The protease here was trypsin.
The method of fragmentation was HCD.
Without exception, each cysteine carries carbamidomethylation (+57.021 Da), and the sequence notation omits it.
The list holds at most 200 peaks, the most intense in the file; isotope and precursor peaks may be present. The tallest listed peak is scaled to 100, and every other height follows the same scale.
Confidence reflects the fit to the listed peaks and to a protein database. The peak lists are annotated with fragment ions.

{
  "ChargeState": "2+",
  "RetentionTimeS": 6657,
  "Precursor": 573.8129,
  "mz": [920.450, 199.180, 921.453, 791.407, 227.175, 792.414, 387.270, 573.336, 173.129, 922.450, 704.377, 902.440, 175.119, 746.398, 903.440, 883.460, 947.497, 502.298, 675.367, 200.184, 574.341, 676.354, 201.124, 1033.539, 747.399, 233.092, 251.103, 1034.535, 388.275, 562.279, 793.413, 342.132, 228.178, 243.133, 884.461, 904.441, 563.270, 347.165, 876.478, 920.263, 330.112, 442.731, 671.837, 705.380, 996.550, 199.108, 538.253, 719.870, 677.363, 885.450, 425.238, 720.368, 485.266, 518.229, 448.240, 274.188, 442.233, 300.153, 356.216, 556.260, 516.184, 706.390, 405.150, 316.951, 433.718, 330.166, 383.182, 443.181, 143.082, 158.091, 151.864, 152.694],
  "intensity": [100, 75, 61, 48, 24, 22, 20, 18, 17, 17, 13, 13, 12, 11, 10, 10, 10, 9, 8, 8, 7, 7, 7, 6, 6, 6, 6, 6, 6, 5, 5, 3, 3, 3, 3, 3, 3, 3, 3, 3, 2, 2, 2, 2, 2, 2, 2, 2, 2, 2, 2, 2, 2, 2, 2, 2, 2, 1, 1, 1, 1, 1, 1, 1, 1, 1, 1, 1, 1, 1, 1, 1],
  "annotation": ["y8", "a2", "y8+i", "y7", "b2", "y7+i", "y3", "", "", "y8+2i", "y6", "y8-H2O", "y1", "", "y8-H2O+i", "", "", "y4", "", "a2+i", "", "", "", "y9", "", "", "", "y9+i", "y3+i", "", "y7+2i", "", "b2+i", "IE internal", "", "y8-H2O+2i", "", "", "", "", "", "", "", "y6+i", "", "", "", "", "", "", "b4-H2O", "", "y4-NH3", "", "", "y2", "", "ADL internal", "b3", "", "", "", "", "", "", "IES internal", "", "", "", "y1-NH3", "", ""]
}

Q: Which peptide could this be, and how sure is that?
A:
* LIESMADLVR (secure)

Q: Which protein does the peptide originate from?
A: DNA gyrase subunit A (gyrA, A0A150WQX8, Bdellovibrio bacteriovorus), residues 273 to 282.

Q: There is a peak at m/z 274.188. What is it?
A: m/z 274.188 = y2; the last 2 residues (VR), charge 1+.